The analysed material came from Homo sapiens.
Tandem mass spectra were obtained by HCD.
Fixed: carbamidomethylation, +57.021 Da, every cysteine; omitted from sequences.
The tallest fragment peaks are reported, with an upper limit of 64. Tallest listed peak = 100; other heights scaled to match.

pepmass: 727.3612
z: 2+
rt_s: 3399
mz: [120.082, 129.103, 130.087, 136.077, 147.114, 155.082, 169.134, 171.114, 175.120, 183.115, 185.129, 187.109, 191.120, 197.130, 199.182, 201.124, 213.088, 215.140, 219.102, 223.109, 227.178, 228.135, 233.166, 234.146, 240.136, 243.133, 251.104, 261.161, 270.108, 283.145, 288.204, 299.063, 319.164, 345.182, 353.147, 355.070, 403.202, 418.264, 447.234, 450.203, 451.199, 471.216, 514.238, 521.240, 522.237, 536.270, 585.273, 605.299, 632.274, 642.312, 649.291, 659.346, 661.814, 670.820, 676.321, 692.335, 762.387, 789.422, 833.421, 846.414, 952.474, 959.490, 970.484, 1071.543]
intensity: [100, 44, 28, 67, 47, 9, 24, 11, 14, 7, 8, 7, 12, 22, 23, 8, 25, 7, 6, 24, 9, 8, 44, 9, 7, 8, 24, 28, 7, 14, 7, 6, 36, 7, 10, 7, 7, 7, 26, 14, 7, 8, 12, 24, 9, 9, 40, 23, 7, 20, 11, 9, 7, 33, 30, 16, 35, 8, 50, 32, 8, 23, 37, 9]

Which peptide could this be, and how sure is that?
IGPDTHAIQAMGDK
Confidence in the match: 0.99

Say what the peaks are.
833.421 y8+, 147.114 y1+, 129.103 y1-H2O+, 585.273 y11-NH3++, 970.484 y9+, 319.164 y3+, 762.387 y7+, 670.820 y13++, 130.087 y1-NH3+, 521.240 y5+, 642.312 y12++, 692.335 b7+, 450.203 y4+, 171.114 b2+, 649.291 y6+, 1071.543 y10+, 522.237 internal PDTHA, 536.270 y10++, 952.474 y9-H2O+, 632.274 y6-NH3+, 661.814 y13-H2O++, 451.199 internal PDTH, 270.108 internal GPD

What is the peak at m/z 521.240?
Peak m/z 521.240 -> y5+: the last 5 residues (AMGDK), charge 1+.

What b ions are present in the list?
b2 and b7.